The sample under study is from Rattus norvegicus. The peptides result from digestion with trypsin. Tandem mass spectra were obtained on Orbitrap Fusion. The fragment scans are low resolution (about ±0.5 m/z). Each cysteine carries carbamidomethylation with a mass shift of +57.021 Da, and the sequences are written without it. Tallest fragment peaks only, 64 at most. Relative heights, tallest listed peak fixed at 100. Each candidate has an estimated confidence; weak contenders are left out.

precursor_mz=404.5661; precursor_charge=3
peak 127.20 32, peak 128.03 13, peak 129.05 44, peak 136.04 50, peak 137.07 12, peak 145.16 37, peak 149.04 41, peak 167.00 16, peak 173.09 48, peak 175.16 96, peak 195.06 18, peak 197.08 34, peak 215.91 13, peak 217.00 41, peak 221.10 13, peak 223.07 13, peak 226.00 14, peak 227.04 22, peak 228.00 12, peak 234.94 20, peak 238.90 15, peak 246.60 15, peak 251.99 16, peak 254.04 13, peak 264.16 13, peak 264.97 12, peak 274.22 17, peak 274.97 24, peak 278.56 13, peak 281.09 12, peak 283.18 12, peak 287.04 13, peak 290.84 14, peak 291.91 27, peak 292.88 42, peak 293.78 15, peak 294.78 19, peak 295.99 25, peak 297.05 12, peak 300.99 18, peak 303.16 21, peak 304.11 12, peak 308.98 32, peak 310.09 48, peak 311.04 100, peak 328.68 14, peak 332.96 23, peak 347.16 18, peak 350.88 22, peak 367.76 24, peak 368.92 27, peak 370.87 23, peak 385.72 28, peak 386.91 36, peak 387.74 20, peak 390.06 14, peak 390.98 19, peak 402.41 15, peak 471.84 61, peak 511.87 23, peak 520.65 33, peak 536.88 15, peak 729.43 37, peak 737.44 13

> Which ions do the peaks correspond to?
145.16 is a2, 173.09 is b2, 175.16 is y1, 290.84 is b6^2, 303.16 is y2, 402.41 is y3, 471.84 is y8^2, 520.65 is y9^2, 729.43 is y6

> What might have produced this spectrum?
ATPGRPETVKR (99%)

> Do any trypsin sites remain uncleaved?
Cleavage did not occur after K10; the total is 1.

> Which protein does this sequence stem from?
APC regulator of WNT signaling pathway 2 (Apc2, A0ABK0LAD0), residues 2172 to 2182.